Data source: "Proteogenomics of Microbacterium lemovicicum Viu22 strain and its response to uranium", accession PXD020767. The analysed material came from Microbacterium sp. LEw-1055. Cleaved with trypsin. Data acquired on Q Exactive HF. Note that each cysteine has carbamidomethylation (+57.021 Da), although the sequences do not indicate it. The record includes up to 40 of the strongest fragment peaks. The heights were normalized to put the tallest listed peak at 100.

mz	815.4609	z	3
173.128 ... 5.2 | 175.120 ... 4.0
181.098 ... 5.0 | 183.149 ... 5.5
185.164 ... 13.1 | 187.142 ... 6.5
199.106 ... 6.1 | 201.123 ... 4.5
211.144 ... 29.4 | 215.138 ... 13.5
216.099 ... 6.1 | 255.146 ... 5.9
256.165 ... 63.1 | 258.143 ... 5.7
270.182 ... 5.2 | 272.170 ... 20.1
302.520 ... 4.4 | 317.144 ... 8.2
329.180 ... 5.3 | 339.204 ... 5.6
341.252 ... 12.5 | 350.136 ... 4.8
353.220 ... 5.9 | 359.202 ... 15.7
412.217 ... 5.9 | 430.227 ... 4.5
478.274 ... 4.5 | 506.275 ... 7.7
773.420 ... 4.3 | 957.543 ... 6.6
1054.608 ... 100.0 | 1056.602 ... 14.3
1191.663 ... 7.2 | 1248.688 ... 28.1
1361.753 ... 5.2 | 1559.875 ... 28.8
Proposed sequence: VGVITSGALSPTLGHPIAMALVSPR 90%
PTMs: none
Formula: C109H186N30O31S
Error: -0.5 ppm
Matched intensity: 83%
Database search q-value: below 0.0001
Residues the ladder does not order: V1-V3, I4-S10, P11-T12, I17-A18, M19-V22
Marked peaks: y10 1054.608, b3 256.165, PI internal 211.144, y15 1559.875, y12 1248.688, y2 272.170, y3 359.202, IT internal 215.138, TSGA internal 317.144, PTLGH internal 506.275, y11 1191.663, y9 957.543, IT-28 internal 187.142, SGA internal 216.099, PT internal 199.106, y2-17 255.146, PI-28 internal 183.149, SGAL internal 329.180, LS-28 internal 173.128, GVI internal 270.182, y13 1361.753, PT-18 internal 181.098, LS internal 201.123, y7 773.420, y1 175.120